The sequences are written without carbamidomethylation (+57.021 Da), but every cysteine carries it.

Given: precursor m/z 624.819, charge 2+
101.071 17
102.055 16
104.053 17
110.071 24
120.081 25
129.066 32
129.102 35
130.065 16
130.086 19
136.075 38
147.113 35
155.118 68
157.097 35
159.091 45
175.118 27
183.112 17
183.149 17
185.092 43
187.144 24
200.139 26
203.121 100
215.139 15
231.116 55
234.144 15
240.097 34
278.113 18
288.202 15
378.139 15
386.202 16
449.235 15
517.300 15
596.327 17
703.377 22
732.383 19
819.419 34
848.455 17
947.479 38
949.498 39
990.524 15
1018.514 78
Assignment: VMAGASSLDEIR
Confidence: 99%
Lower-ranked matches: nothing close
Modified residues: none
Molecular formula: C51H89N15O19S
Matched intensity: 34%
Fragment annotation: 203.121 a2, 1018.514 y10, 231.116 b2, 947.479 y9, 819.419 y7, 175.118 y1, 732.383 y6, 104.053 immonium M, 102.055 immonium E, 288.202 y2

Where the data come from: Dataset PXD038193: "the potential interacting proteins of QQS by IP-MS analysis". Sample: Arabidopsis thaliana. Conditions of this sample: material: anthers; time: flower stage 12-15; genotype: wild type; extract: anti-FLAG immunoprecipitation. Proteins were proteolysed with trypsin. These are HCD spectra acquired on LTQ.